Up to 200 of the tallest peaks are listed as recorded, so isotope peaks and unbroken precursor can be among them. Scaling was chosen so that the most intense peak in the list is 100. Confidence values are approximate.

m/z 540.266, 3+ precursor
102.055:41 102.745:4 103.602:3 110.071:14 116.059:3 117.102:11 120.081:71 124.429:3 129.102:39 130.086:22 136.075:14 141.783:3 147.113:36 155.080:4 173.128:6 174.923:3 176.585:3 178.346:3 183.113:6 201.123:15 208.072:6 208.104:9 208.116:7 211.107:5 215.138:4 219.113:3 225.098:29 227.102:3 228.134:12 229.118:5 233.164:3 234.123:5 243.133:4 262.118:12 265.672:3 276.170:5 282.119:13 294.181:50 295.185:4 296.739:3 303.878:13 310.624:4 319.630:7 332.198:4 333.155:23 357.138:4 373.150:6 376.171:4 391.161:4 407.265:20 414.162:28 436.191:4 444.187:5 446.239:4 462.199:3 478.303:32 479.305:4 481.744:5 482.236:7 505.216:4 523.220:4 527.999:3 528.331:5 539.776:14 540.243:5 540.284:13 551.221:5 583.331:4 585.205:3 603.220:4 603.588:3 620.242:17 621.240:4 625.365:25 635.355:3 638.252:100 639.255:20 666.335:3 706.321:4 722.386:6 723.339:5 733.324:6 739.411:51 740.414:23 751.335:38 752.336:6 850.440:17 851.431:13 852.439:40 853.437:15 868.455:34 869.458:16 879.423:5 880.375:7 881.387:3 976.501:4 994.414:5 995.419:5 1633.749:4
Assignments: 147.113 y1, 294.181 y2, 407.265 y3, 478.303 y4, 625.365 y5, 739.411 y6, 868.455 y7, 225.098 b2, 282.119 b3, 436.191 b5, 523.220 b6, 262.118 b6²⁺, 638.252 b7, 319.630 b7²⁺, 751.335 b8, 376.171 b8²⁺, 880.375 b9, 994.414 b10, 129.102 y1-H2O, 130.086 y1-NH3, 276.170 y2-H2O, 722.386 y6-NH3, 850.440 y7-H2O, 851.431 y7-NH3, 505.216 b6-H2O, 620.242 b7-H2O, 310.624 b7-H2O²⁺, 733.324 b8-H2O, 723.339 a8, 155.080 int(GP), 201.123 int(DL-CO), 215.138 int(LE-CO), 219.113 int(FA), 229.118 int(DL), 243.133 int(LE), 332.198 int(FAL), 333.155 int(NFA), 357.138 int(PGSD), 373.150 int(ENF-H2O), 391.161 int(ENF), 446.239 int(NFAL), 462.199 int(ENFA), 102.055 immonium E, 110.071 immonium H, 120.081 immonium F, 295.185 y2 isotope, 479.305 y4 isotope, 621.240 b7-H2O isotope, 639.255 b7 isotope, 740.414 y6 isotope, 752.336 b8 isotope, 869.458 y7 isotope, 881.387 b9 isotope, 995.419 b10 isotope
Match: SHGPGSDLENFALFK
Reliability: confident, 99%
Chemical formula: C73H107N19O23
Calculated mass: 1617.7787 Da
Intensity explained: 74%
Bonds covered: 12 of 14
Source protein: Microtubule-associated serine/threonine-protein kinase 4 (MAST4, O15021)
Position in protein: 1554-1568
Precursor neutral mass: 1617.776 Da
Residues whose order the peaks leave open: S1-H2, P4-G5

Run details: The origin of the sample is Homo sapiens. Sample details: material: right atrium biopsy; clinical group: mitral valve regurgitation; fraction: 10. Cleavage enzyme: trypsin. Data were collected with HCD fragmentation on Q Exactive.